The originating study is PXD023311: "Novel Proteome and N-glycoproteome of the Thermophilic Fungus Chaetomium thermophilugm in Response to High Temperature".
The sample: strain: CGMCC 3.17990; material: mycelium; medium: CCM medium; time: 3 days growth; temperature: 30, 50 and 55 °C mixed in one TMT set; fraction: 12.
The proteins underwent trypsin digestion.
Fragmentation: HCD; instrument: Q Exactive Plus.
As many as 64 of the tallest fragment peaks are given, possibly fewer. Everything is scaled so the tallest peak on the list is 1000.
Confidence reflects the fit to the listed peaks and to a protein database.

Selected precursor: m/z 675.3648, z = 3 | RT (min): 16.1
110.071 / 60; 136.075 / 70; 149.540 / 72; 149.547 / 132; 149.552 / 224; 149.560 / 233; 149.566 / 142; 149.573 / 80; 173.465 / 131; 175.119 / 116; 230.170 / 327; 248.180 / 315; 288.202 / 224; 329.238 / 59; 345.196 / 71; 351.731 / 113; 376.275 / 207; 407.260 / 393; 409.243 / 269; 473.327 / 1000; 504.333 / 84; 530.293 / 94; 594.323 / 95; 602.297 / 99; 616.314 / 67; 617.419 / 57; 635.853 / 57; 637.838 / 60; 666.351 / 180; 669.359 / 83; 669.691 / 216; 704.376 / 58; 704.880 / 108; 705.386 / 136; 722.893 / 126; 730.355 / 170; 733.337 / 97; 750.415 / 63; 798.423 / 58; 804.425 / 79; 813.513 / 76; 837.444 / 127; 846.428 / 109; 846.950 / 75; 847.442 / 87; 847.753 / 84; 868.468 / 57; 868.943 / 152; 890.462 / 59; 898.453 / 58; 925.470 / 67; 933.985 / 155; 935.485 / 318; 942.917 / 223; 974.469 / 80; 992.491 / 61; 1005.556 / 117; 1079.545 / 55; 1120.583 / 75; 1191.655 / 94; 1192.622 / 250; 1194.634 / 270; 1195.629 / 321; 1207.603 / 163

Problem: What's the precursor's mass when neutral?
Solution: Multiplying (m/z − 1.00728) by 3 gives a neutral mass of 2023.073 Da.

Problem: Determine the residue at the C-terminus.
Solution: Arginine, symbol R.

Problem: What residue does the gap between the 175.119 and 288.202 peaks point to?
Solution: Subtraction gives 113.083, which matches the residue mass of leucine or isoleucine (L/I) (113.084).

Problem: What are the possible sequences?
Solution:
* (+229.16)-K(+229.16)DDGANQSGIYELR (secure, 99%)

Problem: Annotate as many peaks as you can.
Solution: 136.08: Imm-Y; 175.12: y1; 230.17: whole tag; 288.20: y2; 351.73: b2++; 409.24: b3++; 530.29: b6++; 594.32: b7++; 637.84: b8++; 666.35: b9++; 669.36: precursor-H2O+++; 669.69: precursor-NH3+++; 722.89: b10++; 750.42: y6; 804.43: b11++; 837.44: y7; 868.94: b12++; 1079.55: y9; 1207.60: y11

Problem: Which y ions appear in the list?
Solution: y1, y2, y6, y7, y9 and y11.